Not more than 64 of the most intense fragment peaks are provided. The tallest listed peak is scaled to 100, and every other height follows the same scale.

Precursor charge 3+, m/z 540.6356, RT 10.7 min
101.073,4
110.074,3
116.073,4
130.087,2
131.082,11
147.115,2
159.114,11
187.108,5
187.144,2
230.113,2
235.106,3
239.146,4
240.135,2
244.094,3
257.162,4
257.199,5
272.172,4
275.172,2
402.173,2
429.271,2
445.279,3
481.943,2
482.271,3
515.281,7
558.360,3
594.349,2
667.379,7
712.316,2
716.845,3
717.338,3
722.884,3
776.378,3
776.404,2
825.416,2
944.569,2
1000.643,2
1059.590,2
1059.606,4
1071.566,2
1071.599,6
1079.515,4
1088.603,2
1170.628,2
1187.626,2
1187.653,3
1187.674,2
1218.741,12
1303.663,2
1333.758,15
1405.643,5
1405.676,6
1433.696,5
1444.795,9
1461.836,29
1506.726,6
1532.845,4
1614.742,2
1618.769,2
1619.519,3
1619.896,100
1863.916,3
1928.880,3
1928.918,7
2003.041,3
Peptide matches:
- SAQDFASRAKLAVQK	confident, 99%
Formula: C70H118N22O22
Calculated mass: 1618.8791 Da
Intensity explained: 55%
Protein: Vacuole membrane protein 1 (VMP1, Q96GC9)
Taxon: Homo sapiens
Measured neutral mass: 1618.885 Da
Order not shown by the fragments: F5-A6, S7-K10, A12-V13
Assignments:
y1-NH3 130.087
a2 131.082
y1 147.115
y2-H2O 257.162
y2 275.172
y4 445.279
y5 558.360
y12 2+ 667.379
y9 1000.643
y11 1218.741
y12 1333.758
y13-NH3 1444.795
y13 1461.836
y14 1532.845
precursor 1619.896

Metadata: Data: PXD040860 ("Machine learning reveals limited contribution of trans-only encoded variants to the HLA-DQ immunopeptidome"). Organism: Homo sapiens. HLA-DQ-bound peptides were purified with an HLA-DQ-specific antibody from 16 HLA-homozygous B lymphoblastoid cell lines covering 14 frequent HLA-DQ molecules. The data were used to train and evaluate a peptide presentation predictor and to test whether trans-only HLA-DQ alpha/beta variants contribute to the HLA-DQ immunopeptidome. Each cell line's eluate was fractionated by reversed-phase HPLC, and each fraction was run separately. Conditions of this sample: run type: fraction series; strain: IHW09090; material: HLA-homozygous B lymphoblastoid cells; medium: RPMI with 15% fetal bovine serum and sodium pyruvate; extract: HLA-DQ-bound peptides (SPVL3 antibody affinity eluate); fraction: RP-HPLC fraction 18. The analysis was done without digesting the sample with a protease. The mass spectrometer was TripleTOF 5600.